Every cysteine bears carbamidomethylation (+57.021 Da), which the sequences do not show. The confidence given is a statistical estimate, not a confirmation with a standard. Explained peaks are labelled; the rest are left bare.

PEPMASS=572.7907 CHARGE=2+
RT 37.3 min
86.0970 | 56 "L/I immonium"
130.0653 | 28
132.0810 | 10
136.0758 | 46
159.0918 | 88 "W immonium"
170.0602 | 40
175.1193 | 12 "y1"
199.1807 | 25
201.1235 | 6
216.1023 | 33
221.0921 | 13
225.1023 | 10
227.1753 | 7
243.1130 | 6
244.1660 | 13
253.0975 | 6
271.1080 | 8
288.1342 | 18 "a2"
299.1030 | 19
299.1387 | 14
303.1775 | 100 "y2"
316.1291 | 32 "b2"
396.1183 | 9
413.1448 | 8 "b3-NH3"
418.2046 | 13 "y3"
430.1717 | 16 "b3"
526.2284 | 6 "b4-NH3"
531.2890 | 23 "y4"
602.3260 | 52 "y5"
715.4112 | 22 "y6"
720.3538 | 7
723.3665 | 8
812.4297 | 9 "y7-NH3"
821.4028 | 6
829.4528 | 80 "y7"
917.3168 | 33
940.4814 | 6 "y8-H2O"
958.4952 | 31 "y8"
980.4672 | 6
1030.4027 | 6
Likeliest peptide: WENLAIDQR
Certainty: 99%
Lower-ranked matches: n/a
Modifications: none | Calculated mass: 1143.5673 Da | Mass error: -0.4 ppm | Intensity explained: 62% | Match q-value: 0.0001 | From protein: Thylakoid membrane protein slr1949 (slr1949, P74511) | Protein's organism: Synechocystis sp. | Precursor neutral mass: 1143.567 Da

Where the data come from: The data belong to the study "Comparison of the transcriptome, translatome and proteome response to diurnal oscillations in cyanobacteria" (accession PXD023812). Sample from Synechocystis sp. PCC 6803 substr. GT-I. Recorded for this sample: strain: PCC 6803 substrain GT-I; material: cells; medium: BG-11; setting: turbidostat photobioreactor, artificial day-night light regime, 7% CO2. The protease here was trypsin. Tandem mass spectra were obtained on Q Exactive HF by means of HCD fragmentation.